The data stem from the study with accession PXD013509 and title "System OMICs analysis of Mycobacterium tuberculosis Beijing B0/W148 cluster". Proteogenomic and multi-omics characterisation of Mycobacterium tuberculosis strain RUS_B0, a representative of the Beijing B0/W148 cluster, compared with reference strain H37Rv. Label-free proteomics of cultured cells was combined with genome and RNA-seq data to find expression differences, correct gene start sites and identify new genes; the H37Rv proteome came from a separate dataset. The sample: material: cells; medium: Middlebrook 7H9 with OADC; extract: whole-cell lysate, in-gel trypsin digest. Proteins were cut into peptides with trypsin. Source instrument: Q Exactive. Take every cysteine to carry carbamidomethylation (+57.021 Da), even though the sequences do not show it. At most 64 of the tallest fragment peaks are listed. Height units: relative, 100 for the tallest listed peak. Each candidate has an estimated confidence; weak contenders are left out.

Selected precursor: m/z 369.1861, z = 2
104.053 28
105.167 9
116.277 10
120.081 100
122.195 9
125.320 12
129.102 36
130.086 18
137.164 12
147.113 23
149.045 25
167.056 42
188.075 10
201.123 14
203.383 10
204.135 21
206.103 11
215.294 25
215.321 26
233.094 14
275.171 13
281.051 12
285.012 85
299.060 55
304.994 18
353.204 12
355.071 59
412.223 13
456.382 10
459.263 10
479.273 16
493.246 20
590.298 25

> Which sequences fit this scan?
FPGSMAK
Confidence in the match: 0.98
Other contenders: none

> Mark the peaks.
147.11 y1, 493.25 y5, 590.30 y6, 129.10 y1-18, 130.09 y1-17, 201.12 y2-17, 104.05 M immonium, 120.08 F immonium